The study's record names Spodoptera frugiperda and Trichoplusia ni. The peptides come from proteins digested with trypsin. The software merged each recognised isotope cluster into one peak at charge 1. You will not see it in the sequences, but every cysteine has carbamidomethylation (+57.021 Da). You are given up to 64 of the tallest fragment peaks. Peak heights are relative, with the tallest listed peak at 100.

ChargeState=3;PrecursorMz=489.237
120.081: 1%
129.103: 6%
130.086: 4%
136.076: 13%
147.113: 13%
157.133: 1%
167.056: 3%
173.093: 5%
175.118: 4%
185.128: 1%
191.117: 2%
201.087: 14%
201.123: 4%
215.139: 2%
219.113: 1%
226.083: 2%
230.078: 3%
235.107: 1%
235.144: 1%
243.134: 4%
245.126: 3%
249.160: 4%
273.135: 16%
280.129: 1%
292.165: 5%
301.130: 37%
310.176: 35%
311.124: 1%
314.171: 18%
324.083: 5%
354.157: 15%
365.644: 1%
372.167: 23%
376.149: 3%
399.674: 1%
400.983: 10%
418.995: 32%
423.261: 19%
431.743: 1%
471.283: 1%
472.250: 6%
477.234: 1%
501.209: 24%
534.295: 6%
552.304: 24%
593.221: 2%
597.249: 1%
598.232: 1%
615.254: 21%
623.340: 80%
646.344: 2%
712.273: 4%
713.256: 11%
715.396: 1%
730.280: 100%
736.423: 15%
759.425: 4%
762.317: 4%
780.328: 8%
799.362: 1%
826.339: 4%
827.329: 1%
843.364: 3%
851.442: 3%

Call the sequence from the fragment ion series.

The 3+ precursor ion, m/z 489.237, has neutral mass 1464.689 Da.

Reading the y ions from the C-terminus, with water plus a proton (19.018) as the start:
y1 147.113: +128.095 = K
y2 310.176: +163.063 = Y
y3 423.261: +113.085 = L/I
y4 552.304: +129.043 = E
y5 623.340: +71.036 = A
y6 736.423: +113.083 = L/I
Final y -> MH+: 729.27 = a stretch of undetermined residues

From a start of one proton (1.007), the b ions read from the N-terminal end:
b2 301.130: +300.123 = maybe H + Y, or N + W; order not shown
b3 372.167: +71.037 = A
b4 501.209: +129.042 = E
b5 615.254: +114.045 = N
b6 730.280: +115.026 = D
b7 843.364: +113.084 = L/I

Sequence with mass gaps: [gap 300.123]AENDLAELYK. Any L could be I.

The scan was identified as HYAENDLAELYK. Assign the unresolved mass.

Gap 300.123 -> HY (300.122)
The peptide's calculated mass is 1464.689 Da.

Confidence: high, 99%
Peak labels: 129.103: y1-H2O+ | 130.086: y1-NH3+ | 136.076: immonium Y | 147.113: y1+ | 157.133: int(LA-CO) | 173.093: int(AE-CO) | 185.128: int(LA) | 201.087: int(AE) | 215.139: int(EL-CO) | 230.078: int(ND) | 235.107: int(YA) | 243.134: int(EL) | 273.135: a2+ | 292.165: y2-H2O+ | 301.130: b2+ | 310.176: y2+ | 314.171: int(LAE) | 354.157: b3-H2O+ | 365.644: b6++ | 372.167: b3+ | 423.261: y3+ | 477.234: int(AELY) | 501.209: b4+ | 534.295: y4-H2O+ | 552.304: y4+ | 598.232: b5-NH3+ | 615.254: b5+ | 623.340: y5+ | 712.273: b6-H2O+ | 713.256: b6-NH3+ | 730.280: b6+ | 736.423: y6+ | 826.339: b7-NH3+ | 843.364: b7+